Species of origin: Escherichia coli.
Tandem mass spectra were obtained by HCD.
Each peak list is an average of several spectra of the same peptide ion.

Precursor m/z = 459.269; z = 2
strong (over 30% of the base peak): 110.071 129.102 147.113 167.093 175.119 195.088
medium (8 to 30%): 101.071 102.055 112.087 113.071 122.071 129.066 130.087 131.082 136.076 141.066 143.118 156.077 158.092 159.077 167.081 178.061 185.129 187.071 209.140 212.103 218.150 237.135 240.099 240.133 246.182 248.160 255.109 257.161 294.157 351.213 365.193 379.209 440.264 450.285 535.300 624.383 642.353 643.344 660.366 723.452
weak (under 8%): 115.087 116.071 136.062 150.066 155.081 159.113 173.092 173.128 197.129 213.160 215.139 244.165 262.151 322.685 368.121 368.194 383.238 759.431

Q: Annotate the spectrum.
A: 147.113 [y1], 246.182 [y2], 383.238 [y3], 440.264 [y4], 624.383 [y6], 723.452 [y7], 195.088 [b2], 294.157 [b3], 365.193 [b4], 535.300 [b6], 129.102 [y1-H2O], 130.087 [y1-NH3], 167.093 [a2], 379.209 [internal-ALGH], 110.071 [immonium H]

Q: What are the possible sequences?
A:
1) GHVALGHVK [0.99]

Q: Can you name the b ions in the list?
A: b2, b3, b4 and b6.

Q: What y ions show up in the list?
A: y1, y2, y3, y4, y6 and y7.

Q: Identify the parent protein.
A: Metalloprotease LoiP (loiP, P25894), residues 133 to 141.